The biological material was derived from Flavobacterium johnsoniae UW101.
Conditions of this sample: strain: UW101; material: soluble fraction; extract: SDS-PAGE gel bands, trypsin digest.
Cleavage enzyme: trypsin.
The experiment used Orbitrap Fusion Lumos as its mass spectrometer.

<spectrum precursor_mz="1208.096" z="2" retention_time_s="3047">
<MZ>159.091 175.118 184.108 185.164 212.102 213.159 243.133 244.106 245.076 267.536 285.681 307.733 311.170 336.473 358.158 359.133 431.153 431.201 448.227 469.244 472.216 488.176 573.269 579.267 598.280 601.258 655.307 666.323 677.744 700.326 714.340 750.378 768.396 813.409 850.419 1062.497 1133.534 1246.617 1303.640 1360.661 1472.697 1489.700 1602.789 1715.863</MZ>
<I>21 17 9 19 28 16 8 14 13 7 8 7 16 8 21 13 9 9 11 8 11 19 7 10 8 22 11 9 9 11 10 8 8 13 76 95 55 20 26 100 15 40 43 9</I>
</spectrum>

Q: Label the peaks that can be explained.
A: y1+ +R = 175.12; y3+ +SW = 448.23; y4+ +M = 579.27; y7+ +ATV = 850.42; y9+ +PD = 1062.50; y10+ +A = 1133.53; y11+ +L = 1246.62; y12+ +G = 1303.64; y13+ +G = 1360.66; y14+ +E = 1489.70; y15+ +L = 1602.79; y16+ +I = 1715.86; b2+ +VI = 213.16; b6+ = 700.33; b7+ +I = 813.41; y3-NH3+ = 431.20; a2+ = 185.16; int EI = 243.13; int GW = 244.11; int DE = 245.08; int DEI = 358.16; int GWD = 359.13; int WDE = 431.15; int IGWD = 472.22; int GWDE = 488.18; imm(W) = 159.09

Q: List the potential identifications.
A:
1) VIGWDEILEGGLAPDATVMSWR 99%

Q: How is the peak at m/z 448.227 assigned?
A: It is y3+ at m/z 448.227: the last 3 residues (SWR), charge 1+.

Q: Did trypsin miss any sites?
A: No missed sites.

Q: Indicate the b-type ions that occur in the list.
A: b2, b6 and b7.

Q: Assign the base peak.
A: Ion: y13+. m/z: 1360.661. Corresponds to the last 13 residues (GGLAPDATVMSWR), charge 1+.